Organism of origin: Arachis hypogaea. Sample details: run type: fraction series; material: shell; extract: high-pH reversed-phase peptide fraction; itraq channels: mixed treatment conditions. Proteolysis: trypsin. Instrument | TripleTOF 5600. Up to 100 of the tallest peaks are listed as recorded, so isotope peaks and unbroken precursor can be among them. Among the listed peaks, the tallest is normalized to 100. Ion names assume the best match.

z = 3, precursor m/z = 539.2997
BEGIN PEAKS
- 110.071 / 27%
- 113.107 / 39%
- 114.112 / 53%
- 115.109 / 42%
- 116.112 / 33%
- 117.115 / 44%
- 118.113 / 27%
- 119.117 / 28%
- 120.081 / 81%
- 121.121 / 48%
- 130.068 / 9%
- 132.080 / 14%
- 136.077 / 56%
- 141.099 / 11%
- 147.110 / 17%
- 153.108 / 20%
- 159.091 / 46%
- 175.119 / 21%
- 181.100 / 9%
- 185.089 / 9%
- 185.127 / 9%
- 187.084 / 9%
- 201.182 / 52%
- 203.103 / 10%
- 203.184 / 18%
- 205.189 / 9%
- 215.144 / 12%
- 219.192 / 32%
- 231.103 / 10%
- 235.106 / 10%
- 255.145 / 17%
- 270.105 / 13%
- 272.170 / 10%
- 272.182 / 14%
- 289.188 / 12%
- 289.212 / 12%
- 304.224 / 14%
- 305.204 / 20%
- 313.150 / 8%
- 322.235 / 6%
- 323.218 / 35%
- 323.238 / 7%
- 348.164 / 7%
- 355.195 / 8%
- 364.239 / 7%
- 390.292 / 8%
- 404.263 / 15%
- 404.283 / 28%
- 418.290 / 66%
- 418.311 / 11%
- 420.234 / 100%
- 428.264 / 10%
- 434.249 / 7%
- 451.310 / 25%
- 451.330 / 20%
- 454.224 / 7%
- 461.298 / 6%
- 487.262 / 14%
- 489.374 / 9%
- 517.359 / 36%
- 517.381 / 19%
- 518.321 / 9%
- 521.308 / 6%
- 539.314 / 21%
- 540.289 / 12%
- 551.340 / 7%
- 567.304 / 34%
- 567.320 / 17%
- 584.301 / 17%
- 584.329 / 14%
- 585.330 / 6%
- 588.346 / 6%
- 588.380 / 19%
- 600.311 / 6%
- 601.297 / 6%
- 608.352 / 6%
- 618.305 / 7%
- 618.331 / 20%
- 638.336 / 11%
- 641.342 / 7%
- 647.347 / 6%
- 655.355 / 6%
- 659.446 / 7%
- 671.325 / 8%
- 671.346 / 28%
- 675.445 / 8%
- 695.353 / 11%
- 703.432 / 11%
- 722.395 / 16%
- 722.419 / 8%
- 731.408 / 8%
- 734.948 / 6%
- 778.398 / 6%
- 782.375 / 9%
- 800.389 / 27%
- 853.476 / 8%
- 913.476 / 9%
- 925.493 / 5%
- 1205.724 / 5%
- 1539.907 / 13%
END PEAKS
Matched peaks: 175.12 (y1+ +R) | 272.17 (y2+ +P) | 487.26 (y4+ +TN) | 584.33 (y5+ +P) | 671.35 (y6+ +S) | 800.39 (y7+ +E) | 913.48 (y8+ +L) | 418.29 (b1+ +(+304.21)-L) | 517.36 (b2+ +V) | 703.43 (b3+ +W) | 255.15 (y2-NH3+) | 567.30 (y5-NH3+) | 782.38 (y7-H2O+) | 390.29 (a1+) | 489.37 (a2+) | 675.45 (a3+) | 539.31 (parent+++) | 313.15 (internal PTN) | 159.09 (imm. W) | 113.11 (reporter ion) | 114.11 (reporter ion) | 115.11 (reporter ion) | 116.11 (reporter ion) | 117.12 (reporter ion) | 118.11 (reporter ion) | 119.12 (reporter ion) | 121.12 (reporter ion) | 585.33 (y5+ iso1)
Call: (+304.21)-LVWLESPTNPR
How sure: very strong, 99%
PTMs: an iTRAQ 8-plex tag on the N-terminus
Protein's organism: Arachis hypogaea
Measured neutral mass: 1614.877 Da